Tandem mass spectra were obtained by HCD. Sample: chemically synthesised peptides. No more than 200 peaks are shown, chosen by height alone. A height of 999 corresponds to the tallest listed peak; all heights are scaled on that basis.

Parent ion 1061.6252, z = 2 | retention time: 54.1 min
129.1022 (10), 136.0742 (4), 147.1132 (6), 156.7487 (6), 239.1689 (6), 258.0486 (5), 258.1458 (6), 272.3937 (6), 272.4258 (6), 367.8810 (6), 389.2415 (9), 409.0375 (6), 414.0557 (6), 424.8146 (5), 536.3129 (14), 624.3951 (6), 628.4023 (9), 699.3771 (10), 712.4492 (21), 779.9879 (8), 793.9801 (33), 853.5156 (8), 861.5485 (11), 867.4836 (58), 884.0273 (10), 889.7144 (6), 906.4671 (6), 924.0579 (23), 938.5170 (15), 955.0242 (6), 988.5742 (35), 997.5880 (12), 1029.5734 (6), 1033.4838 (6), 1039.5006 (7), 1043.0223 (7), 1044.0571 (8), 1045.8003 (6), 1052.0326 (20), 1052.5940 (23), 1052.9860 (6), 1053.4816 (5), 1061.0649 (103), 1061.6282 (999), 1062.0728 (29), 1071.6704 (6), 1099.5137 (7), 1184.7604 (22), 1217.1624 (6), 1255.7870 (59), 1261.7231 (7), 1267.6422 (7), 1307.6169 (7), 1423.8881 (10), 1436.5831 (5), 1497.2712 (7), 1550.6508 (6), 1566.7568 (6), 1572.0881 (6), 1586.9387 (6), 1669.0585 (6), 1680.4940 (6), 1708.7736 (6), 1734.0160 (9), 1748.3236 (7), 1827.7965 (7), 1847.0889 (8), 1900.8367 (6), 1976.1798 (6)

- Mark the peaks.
  * 147.1132 = y1 +K
* 389.2415 = y3 +LE
* 536.3129 = y4 +F
* 699.3771 = y5 +Y
* 938.5170 = y8 +APA
* 1261.7231 = y11 +PLL
* 884.0273 = y15 2+
* 861.5485 = b7
* 1071.6704 = b9 +PL
* 1184.7604 = b10 +L
* 1255.7870 = b11 +A
* 628.4023 = b11 2+
* 1423.8881 = b13 +PA
* 712.4492 = b13 2+
* 1586.9387 = b14 +Y
* 793.9801 = b14 2+
* 1734.0160 = b15 +F
* 1847.0889 = b16 +L
* 924.0579 = b16 2+
* 1976.1798 = b17 +E
* 988.5742 = b17 2+
* 129.1022 = y1-H2O
* 258.1458 = y2-H2O
* 1061.6282 = precursor 2+
* 136.0742 = imm Y

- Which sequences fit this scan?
  LLEHVRLPLLAPAYFLEK
Estimated probability: 99%

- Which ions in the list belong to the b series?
  b7, b9, b10, b11, b13, b14, b15, b16 and b17.